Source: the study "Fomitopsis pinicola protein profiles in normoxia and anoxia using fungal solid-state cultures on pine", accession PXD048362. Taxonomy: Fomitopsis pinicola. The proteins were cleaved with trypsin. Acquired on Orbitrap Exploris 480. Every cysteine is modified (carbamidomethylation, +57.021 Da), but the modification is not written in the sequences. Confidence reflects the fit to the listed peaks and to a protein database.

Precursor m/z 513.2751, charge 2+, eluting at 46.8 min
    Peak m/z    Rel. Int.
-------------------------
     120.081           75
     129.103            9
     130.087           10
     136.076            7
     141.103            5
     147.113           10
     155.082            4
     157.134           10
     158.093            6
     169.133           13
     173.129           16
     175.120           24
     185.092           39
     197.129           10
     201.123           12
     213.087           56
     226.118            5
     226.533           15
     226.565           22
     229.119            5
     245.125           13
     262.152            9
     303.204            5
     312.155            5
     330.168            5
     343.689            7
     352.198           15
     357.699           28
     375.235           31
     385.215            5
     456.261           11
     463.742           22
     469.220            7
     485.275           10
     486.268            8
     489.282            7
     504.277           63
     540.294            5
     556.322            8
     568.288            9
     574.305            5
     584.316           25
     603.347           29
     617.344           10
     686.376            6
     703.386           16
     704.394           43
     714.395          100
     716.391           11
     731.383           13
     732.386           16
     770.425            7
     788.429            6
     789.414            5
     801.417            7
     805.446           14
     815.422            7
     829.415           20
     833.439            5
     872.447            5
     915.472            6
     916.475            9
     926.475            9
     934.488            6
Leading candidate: VPDPGAWGVK - very strong
Modifications: none; Formula: C48H72N12O13; Calculated mass: 1024.5342 Da; Precursor mass error: +1.4 ppm; Backbone bonds with an ion: 7 of 9; From protein: Dihydroxyacetone kinase (FOMPIDRAFT_1023465, S8FHL0)
Annotation:
y1-H2O: 129.103
y1-NH3: 130.087
y1: 147.113
a2: 169.133
b2: 197.129
internal PGA: 226.118
y3: 303.204
b3: 312.155
y7 2+: 357.699
y9 2+: 463.742
internal PGAWG: 469.220
y4: 489.282
prec-H2O 2+: 504.277
internal PGAWGV: 568.288
y6: 617.344
y7: 714.395
y8: 829.415
y9: 926.475
Further peaks fit a co-eluting peptide: ALRDQFTTVELSR, charge 3, m/z 512.61; its peaks: y1 175.120, y2 262.152, y3 375.235, b5 584.316, y5 603.347, y6 704.394, b6 731.383, y7 805.446